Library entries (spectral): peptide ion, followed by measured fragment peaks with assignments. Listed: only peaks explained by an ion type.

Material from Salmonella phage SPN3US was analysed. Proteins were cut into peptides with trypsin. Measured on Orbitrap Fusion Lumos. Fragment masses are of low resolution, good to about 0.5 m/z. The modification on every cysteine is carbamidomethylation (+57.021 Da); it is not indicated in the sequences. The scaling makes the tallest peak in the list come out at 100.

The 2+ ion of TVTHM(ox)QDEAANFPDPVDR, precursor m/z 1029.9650
110.09 16 (imm(H))
173.14 6 (a2+)
175.02 30 (y1+)
201.13 4 (b2+)
272.18 5 (y2-H2O+)
284.20 5 (b3-H2O+)
411.22 7 (a4+)
421.22 4 (b4-H2O+)
439.18 9 (b4+)
469.18 4 (y4-NH3+)
486.20 100 (y4+)
487.17 5 (y4+ isotope)
568.33 4 (b5-H2O+)
586.20 4 (b5+)
601.36 4 (y5+)
698.29 15 (y6+)
714.23 4 (b6+)
829.39 4 (b7+)
845.38 11 (y7+)
959.35 7 (y8+)
1011.46 9 (b9-H2O+)
1012.49 11 (y9-H2O+ or b9-NH3+)
1101.40 8 (y10+)
Confidence: firm, 99%